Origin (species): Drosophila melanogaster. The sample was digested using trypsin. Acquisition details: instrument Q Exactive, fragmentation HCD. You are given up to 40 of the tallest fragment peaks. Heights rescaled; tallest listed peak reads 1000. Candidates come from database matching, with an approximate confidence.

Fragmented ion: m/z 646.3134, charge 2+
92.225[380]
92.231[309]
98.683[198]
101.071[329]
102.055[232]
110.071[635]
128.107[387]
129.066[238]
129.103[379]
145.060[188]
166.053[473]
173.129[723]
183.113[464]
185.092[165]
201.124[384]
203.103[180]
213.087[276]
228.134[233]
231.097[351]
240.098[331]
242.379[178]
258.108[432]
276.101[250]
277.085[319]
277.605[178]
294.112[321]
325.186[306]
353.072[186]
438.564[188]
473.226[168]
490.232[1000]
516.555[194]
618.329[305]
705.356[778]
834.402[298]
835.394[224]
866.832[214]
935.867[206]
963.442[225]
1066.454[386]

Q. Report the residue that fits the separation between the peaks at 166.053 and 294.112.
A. The separation is 128.059, consistent with glutamine (Q) at residue mass 128.059.

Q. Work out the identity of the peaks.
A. {"166.053": "y1", "294.112": "y2", "490.232": "y4", "618.329": "y5", "705.356": "y6", "834.402": "y7", "201.124": "b2", "276.101": "y2-H2O", "277.085": "y2-NH3", "473.226": "y8-NH3 2+", "183.113": "b2-H2O", "173.129": "a2", "325.186": "internal PVQ", "101.071": "imm Q", "102.055": "imm E"}

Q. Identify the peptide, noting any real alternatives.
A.
* VTEQESKPVQM(ox)	firm, 99%

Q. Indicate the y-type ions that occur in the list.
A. y1, y2, y4, y5, y6 and y7.

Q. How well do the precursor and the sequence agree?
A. The calculated m/z is 646.3136, so the error is -0.2 ppm.